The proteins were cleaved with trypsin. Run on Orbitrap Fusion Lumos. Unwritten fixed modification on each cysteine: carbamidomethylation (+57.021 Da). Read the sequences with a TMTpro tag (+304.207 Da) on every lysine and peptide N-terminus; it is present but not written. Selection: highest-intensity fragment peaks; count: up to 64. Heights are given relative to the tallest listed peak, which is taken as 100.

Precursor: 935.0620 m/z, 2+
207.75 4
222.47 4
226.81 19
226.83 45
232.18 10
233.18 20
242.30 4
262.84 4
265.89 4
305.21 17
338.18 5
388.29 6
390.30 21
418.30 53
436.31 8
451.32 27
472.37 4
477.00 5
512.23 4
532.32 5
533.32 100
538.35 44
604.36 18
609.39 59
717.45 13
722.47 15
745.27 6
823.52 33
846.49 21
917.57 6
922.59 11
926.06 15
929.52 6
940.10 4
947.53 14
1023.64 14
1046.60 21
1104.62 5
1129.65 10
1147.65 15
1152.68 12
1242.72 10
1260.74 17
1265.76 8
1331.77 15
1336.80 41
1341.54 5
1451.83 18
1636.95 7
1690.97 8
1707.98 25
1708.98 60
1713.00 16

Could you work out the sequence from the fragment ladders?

For precursor m/z 935.0620 and charge 2+: neutral mass 1868.109 Da.

y series (read from the C-terminus; start 19.018, water plus a proton):
y1 451.32: +432.30 = K(+304.21)
y2 538.35: +87.03 = S
y3 609.39: +71.04 = A
y4 722.47: +113.08 = L/I
y5 823.52: +101.05 = T
y6 922.59: +99.07 = V
y7 1023.64: +101.05 = T
y8 1152.68: +129.04 = E
y9 1265.76: +113.08 = L/I
y10 1336.80: +71.04 = A
y11 1451.83: +115.03 = a mass that would fit D
Gap from the last y ion to MH+: 417.29 = L/I with the terminal +304.21

b series | from N-terminus | start H+ (1.007):
b1 418.30: +417.29 = L/I with the terminal +304.21
b2 533.32: +115.02 = a mass that would fit D
b3 604.36: +71.04 = A
b4 717.45: +113.09 = L/I
b5 846.49: +129.04 = E
b6 947.53: +101.04 = T
b7 1046.60: +99.07 = V
b8 1147.65: +101.05 = T
b9 1260.74: +113.09 = L/I
b10 1331.77: +71.03 = A
The last b ion falls 519.34 short of MH+ minus water, which corresponds to tentatively K(+304.21) + S, order unknown

That gives L{115.02}ALETVTLASK; these steps do not settle the rest. Each L may be isoleucine.

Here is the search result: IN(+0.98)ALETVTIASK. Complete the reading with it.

The gap of 115.02 is N(+0.98), calculated 115.027.
The peptide's calculated mass is 1868.112 Da.

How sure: 0.99
Annotated peaks: 305.21 whole tag | 390.30 a1 | 418.30 b1 | 451.32 y1 | 533.32 b2 | 538.35 y2 | 604.36 b3 | 609.39 y3 | 717.45 b4 | 722.47 y4 | 823.52 y5 | 846.49 b5 | 922.59 y6 | 926.06 p-H2O++ | 929.52 b6-H2O | 947.53 b6 | 1023.64 y7 | 1046.60 b7 | 1129.65 b8-H2O | 1147.65 b8 | 1152.68 y8 | 1242.72 b9-H2O | 1260.74 b9 | 1265.76 y9 | 1331.77 b10 | 1336.80 y10 | 1451.83 y11